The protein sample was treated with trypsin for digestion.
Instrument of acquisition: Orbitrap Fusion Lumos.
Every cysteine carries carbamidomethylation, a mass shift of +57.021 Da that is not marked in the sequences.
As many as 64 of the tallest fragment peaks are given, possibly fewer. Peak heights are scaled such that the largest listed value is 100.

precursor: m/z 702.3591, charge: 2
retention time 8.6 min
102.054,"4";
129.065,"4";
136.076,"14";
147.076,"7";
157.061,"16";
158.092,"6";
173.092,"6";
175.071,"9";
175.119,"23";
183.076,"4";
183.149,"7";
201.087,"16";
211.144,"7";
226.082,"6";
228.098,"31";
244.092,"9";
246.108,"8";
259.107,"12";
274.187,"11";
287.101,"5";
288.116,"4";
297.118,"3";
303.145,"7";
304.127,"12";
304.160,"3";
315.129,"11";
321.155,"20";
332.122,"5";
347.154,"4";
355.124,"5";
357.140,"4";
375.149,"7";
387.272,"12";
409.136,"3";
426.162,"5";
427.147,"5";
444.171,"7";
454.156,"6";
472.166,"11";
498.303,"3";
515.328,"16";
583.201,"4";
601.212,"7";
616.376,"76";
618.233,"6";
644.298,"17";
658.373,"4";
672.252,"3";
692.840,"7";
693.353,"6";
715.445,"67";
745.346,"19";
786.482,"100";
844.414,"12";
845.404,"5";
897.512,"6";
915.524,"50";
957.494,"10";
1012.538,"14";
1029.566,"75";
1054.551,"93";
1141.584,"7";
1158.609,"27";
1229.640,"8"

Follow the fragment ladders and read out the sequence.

At charge 2+, a precursor m/z of 702.3591 gives a neutral mass of 1402.704 Da.

y ions read from the C-terminal end; the starting point is water plus a proton (19.018):
y1 175.119: +156.101 = R
y2 274.187: +99.068 = V
y3 387.272: +113.085 = L/I
y4 515.328: +128.056 = Q
y5 616.376: +101.048 = T
y6 715.445: +99.069 = V
y7 786.482: +71.037 = A
y8 915.524: +129.042 = E
y9 1029.566: +114.042 = N
y10 1158.609: +129.043 = E
y11 1229.640: +71.031 = A
Step from the last y ion to MH+: 174.07 = perhaps S + S

b series from the N-terminal end, starting value H+ (1.007):
b2 175.071: +174.064 = perhaps S + S
b3 246.108: +71.037 = A
b4 375.149: +129.041 = E
b6 618.233: +243.084 = possibly D + Q, or E + N, or G + W

Reading, N- to C-terminus: {174.064}AENEAVTQLVR (unresolved stretches are given as masses). Any L could be I.

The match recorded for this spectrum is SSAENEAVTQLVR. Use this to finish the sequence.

The gap of 174.064 is SS, calculated 174.064.
Its calculated mass is 1402.705 Da, and the precursor gives 1402.704.

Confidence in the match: 0.99
Fragment matches:
* 102.054 = imm. E
* 147.076 = a(2)
* 157.061 = b(2)-18
* 158.092 = y(1)-17
* 173.092 = int(AE-28)
* 175.071 = b(2)
* 175.119 = y(1)
* 183.076 = int(AE-18)
* 201.087 = int(AE)
* 226.082 = int(EN-18)
* 228.098 = b(3)-18
* 244.092 = int(EN)
* 246.108 = b(3)
* 274.187 = y(2)
* 288.116 = int(SAE)
* 297.118 = int(AEN-18)
* 315.129 = int(AEN)
* 347.154 = a(4)
* 357.140 = b(4)-18
* 375.149 = b(4)
* 387.272 = y(3)
* 444.171 = int(AENE)
* 472.166 = b(5)-17
* 498.303 = y(4)-17
* 515.328 = y(4)
* 601.212 = b(6)-17
* 616.376 = y(5)
* 618.233 = b(6)
* 672.252 = b(7)-17
* 693.353 = prec-18^2+
* 715.445 = y(6)
* 786.482 = y(7)
* 897.512 = y(8)-18
* 915.524 = y(8)
* 1012.538 = y(9)-17
* 1029.566 = y(9)
* 1141.584 = y(10)-17
* 1158.609 = y(10)
* 1229.640 = y(11)